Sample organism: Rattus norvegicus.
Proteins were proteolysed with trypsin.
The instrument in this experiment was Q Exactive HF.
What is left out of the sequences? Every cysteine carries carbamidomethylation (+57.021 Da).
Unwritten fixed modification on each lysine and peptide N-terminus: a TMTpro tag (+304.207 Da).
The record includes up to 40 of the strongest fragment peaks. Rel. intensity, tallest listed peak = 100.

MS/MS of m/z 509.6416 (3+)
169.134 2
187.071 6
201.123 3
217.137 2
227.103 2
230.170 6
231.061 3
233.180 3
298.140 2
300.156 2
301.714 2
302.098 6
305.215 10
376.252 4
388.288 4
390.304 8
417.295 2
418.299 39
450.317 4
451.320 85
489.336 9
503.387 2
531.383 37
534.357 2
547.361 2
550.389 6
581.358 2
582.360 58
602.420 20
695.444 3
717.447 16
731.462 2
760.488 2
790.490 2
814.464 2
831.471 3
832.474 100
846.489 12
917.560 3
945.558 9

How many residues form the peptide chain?
It contains 8 residues.

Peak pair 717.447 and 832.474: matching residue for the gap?
Peak-to-peak difference 115.027; matches aspartate (D), residue mass 115.027.

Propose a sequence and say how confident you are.
IIADDLMK - very high

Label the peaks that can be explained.
187.071  int AD
231.061  int DD
300.156  int IAD
302.098  int ADD
305.215  cleaved tag
390.304  a1+
418.299  b1+
451.320  y1+
503.387  a2+
531.383  b2+
582.360  y2+
602.420  b3+
695.444  y3+
717.447  b4+
814.464  b5-H2O+
832.474  b5+
917.560  a6+
945.558  b6+

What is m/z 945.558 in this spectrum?
It is b6+ at m/z 945.558: the first 6 residues (IIADDL), charge 1+.

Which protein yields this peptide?
Adenylate cyclase type 9 (Adcy9, M0R5U4), residues 341 to 348 (shared; other genes: 1).

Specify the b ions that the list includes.
b1, b2, b3, b4, b5 and b6.

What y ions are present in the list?
y1, y2 and y3.